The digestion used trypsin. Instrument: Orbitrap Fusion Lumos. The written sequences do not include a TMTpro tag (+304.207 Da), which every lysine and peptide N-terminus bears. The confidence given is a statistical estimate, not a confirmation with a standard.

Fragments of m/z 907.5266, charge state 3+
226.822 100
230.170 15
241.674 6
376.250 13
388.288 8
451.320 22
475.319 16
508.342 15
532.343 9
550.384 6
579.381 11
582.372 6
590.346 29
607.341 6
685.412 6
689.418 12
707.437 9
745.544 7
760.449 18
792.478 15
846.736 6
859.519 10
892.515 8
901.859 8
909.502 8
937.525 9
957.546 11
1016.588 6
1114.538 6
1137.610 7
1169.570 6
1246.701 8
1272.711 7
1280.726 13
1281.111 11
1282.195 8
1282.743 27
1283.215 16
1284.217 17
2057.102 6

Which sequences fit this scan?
{"AVDVAVYDTIKETQAGK": "near certain"}

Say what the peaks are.
376.250 -> b1, 451.320 -> y1, 475.319 -> b2, 508.342 -> y2, 579.381 -> y3, 590.346 -> b3, 685.412 -> y7^2, 689.418 -> b4, 707.437 -> y4, 760.449 -> b5, 792.478 -> y9^2, 859.519 -> b6, 892.515 -> b11^2, 901.859 -> prec-NH3^3, 937.525 -> y6, 1016.588 -> y13^2, 1137.610 -> b8